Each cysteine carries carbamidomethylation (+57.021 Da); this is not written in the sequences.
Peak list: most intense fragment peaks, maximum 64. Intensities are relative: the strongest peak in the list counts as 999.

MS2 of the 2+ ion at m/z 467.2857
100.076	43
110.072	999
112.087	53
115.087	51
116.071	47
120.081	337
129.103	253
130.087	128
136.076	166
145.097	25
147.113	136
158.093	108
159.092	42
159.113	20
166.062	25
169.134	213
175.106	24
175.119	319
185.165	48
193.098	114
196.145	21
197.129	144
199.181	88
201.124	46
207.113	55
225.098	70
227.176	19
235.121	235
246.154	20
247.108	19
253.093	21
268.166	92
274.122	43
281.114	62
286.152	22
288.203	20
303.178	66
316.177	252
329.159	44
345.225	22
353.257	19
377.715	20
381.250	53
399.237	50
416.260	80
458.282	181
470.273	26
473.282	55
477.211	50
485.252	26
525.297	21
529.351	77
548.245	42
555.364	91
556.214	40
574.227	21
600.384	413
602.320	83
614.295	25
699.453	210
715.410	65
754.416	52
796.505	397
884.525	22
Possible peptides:
* HPVAILGAR - 99%
PTMs: none; Molecular formula: C42H72N14O10; Monoisotopic mass: 932.5556 Da; Bond coverage: 8 of 8; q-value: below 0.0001; Protein match: 1,3-beta-glucan synthase (do, Q7S0A7); Residues: 1197-1205; Observed mass: 932.557 Da; Order not shown by the fragments: none
Annotated peaks: H immonium 110.07, R-NH3 immonium 112.09, y1-NH3 158.09, internal PV-CO 169.13, y1 175.12, internal PV 197.13, internal IL-CO 199.18, internal IL 227.18, b2 235.12, y2 246.15, internal PVA 268.17, y3-NH3 286.15, y3 303.18, b3-H2O 316.18, internal PVAI 381.25, y4-NH3 399.24, y4 416.26, prec-H2O(2+) 458.28, y5 529.35, y6 600.38, y7 699.45, y8 796.51

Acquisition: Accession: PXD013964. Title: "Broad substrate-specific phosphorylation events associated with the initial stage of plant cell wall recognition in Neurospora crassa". The material is from Neurospora crassa. Recorded for this sample: strain: FGSC 2489; genotype: wild type; medium: Vogel's salts, pre-grown on 2% sucrose; treatment: D-xylose; dose: 2 mM; time: 2 minute. Proteins were digested with trypsin. Acquisition instrument: Q Exactive.